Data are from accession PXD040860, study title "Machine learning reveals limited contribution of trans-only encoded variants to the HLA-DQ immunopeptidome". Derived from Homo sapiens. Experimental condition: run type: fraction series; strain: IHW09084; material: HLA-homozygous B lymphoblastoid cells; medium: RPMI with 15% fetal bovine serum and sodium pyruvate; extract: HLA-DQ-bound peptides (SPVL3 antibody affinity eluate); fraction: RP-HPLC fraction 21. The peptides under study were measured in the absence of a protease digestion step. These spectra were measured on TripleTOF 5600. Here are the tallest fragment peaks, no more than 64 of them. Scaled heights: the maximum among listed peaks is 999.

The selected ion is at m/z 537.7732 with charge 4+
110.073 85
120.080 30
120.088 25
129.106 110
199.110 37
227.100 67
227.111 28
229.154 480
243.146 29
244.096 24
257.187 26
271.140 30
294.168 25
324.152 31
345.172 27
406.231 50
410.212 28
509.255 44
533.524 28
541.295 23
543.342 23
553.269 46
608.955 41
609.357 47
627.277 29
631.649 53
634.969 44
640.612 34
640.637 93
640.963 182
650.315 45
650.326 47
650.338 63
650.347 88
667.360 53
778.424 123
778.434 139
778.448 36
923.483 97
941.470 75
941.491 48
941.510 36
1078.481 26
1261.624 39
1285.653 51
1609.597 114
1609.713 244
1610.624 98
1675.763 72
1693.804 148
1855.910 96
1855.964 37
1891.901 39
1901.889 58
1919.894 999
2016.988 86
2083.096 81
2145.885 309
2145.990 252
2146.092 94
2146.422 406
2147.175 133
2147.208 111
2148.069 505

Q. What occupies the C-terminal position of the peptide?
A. Leucine or isoleucine, symbol L/I.

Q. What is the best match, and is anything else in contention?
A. HRNELKYFKDQM[Oxidation]SPEPI
Certainty: 99%

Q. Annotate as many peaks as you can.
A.
229.154  y2 +PI
294.168  b2 +HR
650.338  b5 +NEL
778.434  b6 +K
941.491  b7 +Y
406.231  b9+++ +FK
1693.804  b13
1919.894  b15 +PE
640.637  b15+++
2016.988  b16 +P
923.483  b7-H2O
1855.910  b15-CH4SO
1901.889  b15-H2O
1891.901  a15
110.073  immonium H
120.080  immonium F

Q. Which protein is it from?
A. Dual adapter for phosphotyrosine and 3-phosphotyrosine and 3-phosphoinositide (DAPP1, Q9UN19), residues 189 to 205.

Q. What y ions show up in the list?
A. y2.

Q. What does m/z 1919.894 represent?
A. You are looking at b15 at m/z 1919.894, which corresponds to the first 15 residues (HRNELKYFKDQMSPE), charge 1+.

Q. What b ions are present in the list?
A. b2, b5, b6, b7, b9, b13, b15 and b16.